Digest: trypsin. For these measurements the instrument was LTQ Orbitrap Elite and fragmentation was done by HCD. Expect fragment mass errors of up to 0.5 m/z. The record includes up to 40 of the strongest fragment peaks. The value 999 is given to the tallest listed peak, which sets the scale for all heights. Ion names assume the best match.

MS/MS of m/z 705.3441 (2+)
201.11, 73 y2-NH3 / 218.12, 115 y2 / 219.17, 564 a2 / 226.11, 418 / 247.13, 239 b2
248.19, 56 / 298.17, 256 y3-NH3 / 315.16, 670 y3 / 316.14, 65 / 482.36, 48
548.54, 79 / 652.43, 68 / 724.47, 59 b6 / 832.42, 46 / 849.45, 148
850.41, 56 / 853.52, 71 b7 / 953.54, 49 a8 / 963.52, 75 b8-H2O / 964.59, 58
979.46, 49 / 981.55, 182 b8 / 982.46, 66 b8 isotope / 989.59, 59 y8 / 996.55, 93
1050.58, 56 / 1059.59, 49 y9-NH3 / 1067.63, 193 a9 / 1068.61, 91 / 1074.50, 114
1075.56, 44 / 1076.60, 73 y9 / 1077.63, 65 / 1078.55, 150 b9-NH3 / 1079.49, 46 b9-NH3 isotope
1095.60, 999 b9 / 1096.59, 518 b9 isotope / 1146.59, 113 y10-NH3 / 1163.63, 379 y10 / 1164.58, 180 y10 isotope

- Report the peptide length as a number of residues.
  Peptide length = 12 residues.

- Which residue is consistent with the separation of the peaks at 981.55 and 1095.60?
  The spacing of 114.05 matches asparagine (N), whose residue mass is 114.04.

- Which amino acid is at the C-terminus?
  A = alanine.

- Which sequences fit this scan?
  VFSSFREQNPQA
Probability correct: 0.99

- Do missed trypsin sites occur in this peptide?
  Missed after R6; count 1.